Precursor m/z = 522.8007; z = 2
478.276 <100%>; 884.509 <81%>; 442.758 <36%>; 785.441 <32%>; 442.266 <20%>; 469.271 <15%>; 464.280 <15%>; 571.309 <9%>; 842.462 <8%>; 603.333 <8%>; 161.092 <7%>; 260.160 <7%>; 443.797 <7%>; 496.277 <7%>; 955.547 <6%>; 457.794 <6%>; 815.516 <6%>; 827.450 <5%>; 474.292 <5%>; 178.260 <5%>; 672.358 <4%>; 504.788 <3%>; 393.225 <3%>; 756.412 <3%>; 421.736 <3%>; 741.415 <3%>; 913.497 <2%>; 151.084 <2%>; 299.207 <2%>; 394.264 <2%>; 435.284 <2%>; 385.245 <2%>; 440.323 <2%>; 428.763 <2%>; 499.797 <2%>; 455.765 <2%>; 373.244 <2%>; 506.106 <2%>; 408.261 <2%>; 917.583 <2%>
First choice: KEAIETIVAA, very high
Modifications: none | Formula: C46H81N11O16 | Precursor mass error: +0.5 ppm | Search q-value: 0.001 | Measured neutral mass: 1043.587 Da | Order not shown by the fragments: K1-I4
Fragment ions: y2 161.09, y3 260.16, y4 373.24, int TIVA 385.25, b7^2 393.23, b4 442.27, b8^2 442.76, b9-H2O^2 469.27, y5 474.29, b9^2 478.28, b5 571.31, y6 603.33, b6 672.36, b7 785.44, b8 884.51, b9 955.55

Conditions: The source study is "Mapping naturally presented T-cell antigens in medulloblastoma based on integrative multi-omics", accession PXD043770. Source species: Homo sapiens. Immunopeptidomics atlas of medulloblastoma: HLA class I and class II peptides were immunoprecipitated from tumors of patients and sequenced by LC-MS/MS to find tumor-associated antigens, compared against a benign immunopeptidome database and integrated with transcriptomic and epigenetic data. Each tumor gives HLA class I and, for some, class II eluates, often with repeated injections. Sample conditions: material: brain tumor tissue; clinical group: medulloblastoma; extract: HLA class I immunoprecipitation (W6/32). No protease was used to prepare these peptides. Spectra were acquired by CID fragmentation; the instrument was Orbitrap Fusion Lumos.